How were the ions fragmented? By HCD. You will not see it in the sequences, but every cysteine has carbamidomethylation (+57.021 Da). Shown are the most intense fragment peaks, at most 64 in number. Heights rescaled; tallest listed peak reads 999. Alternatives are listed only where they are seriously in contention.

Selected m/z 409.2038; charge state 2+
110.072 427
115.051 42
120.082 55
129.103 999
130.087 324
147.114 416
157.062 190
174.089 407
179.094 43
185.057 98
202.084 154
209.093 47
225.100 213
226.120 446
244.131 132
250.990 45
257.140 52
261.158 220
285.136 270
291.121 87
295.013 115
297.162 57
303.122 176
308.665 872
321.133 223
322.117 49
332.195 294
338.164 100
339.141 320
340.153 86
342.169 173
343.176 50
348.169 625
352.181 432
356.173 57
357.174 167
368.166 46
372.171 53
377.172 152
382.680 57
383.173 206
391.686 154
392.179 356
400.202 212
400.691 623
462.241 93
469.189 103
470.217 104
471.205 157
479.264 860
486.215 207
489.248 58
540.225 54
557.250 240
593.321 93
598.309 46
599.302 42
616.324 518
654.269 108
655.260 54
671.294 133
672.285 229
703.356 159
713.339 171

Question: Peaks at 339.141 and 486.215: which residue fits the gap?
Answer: The spacing comes out at 147.074. That corresponds to phenylalanine (F), residue mass 147.068.

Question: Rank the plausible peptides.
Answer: NSHFANK - 0.99

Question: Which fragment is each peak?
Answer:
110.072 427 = immonium H
115.051 42 = none
120.082 55 = immonium F
129.103 999 = y1-H2O
130.087 324 = y1-NH3
147.114 416 = y1
157.062 190 = none
174.089 407 = a2
179.094 43 = none
185.057 98 = b2-NH3
202.084 154 = b2
209.093 47 = none
225.100 213 = int SH
226.120 446 = none
244.131 132 = y2-NH3
250.990 45 = none
257.140 52 = int HF-CO
261.158 220 = y2
285.136 270 = int HF
291.121 87 = none
295.013 115 = none
297.162 57 = none
303.122 176 = none
308.665 872 = y5²⁺
321.133 223 = b3-H2O
322.117 49 = b3-NH3
332.195 294 = y3
338.164 100 = none
339.141 320 = b3
340.153 86 = none
342.169 173 = none
343.176 50 = y6-H2O²⁺
348.169 625 = none
352.181 432 = y6²⁺
356.173 57 = int HFA
357.174 167 = none
368.166 46 = none
372.171 53 = int SHF
377.172 152 = none
382.680 57 = none
383.173 206 = none
391.686 154 = none
392.179 356 = none
400.202 212 = prec-H2O²⁺
400.691 623 = prec-NH3²⁺
462.241 93 = y4-NH3
469.189 103 = b4-NH3
470.217 104 = int HFAN
471.205 157 = none
479.264 860 = y4
486.215 207 = b4
489.248 58 = none
540.225 54 = b5-NH3
557.250 240 = b5
593.321 93 = none
598.309 46 = none
599.302 42 = y5-NH3
616.324 518 = y5
654.269 108 = b6-NH3
655.260 54 = none
671.294 133 = b6
672.285 229 = none
703.356 159 = y6
713.339 171 = none

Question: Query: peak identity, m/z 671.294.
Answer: That peak, m/z 671.294, is b6: the first 6 residues (NSHFAN), charge 1+.

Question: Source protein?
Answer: Centromere/kinetochore protein zw10 homolog (ZW10, O43264), residues 396 to 402.

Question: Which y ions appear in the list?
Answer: y1, y2, y3, y4, y5 and y6.

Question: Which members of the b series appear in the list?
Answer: b2, b3, b4, b5 and b6.